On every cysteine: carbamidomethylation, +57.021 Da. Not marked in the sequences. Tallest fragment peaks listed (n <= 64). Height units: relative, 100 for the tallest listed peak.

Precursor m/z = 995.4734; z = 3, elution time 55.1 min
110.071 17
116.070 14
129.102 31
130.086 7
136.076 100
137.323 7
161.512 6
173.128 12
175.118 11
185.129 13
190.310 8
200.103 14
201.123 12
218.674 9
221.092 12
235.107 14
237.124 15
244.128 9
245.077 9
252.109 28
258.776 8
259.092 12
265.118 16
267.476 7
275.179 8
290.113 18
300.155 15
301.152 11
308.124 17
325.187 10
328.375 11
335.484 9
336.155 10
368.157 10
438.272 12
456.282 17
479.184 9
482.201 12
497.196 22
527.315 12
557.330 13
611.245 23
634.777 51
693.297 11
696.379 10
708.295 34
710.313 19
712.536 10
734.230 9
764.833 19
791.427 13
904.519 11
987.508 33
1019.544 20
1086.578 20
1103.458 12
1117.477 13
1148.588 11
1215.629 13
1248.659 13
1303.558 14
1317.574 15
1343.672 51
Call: no reliable match

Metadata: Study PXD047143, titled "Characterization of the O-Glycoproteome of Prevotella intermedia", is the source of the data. The sample was obtained from Prevotella intermedia ATCC 25611 = DSM 20706. Conditions of this sample: strain: ATCC 25611. The digestion used trypsin. Recorded on Orbitrap Fusion Lumos.